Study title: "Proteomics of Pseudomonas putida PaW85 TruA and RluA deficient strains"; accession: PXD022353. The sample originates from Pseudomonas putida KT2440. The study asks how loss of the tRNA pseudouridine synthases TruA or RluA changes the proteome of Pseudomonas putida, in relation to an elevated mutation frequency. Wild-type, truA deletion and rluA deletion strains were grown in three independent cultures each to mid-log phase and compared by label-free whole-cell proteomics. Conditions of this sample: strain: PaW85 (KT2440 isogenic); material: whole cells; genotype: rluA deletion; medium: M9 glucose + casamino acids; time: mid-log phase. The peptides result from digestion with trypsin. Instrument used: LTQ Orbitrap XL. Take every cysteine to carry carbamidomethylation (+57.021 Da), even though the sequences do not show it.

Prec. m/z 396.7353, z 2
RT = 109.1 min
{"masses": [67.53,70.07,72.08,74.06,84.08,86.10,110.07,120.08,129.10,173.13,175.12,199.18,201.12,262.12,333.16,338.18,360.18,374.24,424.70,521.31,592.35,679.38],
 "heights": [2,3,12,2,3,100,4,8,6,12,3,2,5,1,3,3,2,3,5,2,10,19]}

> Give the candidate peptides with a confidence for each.
LSAFNLK, confident

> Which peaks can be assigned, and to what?
84.08 (immonium K-NH3) | 86.10 (immonium L/I) | 120.08 (immonium F) | 129.10 (y1-H2O) | 173.13 (a2) | 201.12 (b2) | 262.12 (FN internal) | 333.16 (AFN internal) | 374.24 (y3) | 521.31 (y4) | 592.35 (y5) | 679.38 (y6)

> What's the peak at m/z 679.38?
The ion at m/z 679.38 is y6, corresponding to the last 6 residues (SAFNLK), charge 1+.

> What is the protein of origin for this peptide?
Glycine betaine/carnitine/choline ABC transporter, periplasmic binding protein (PP_0870, Q88PI0), residues 230 to 236.

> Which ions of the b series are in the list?
b2.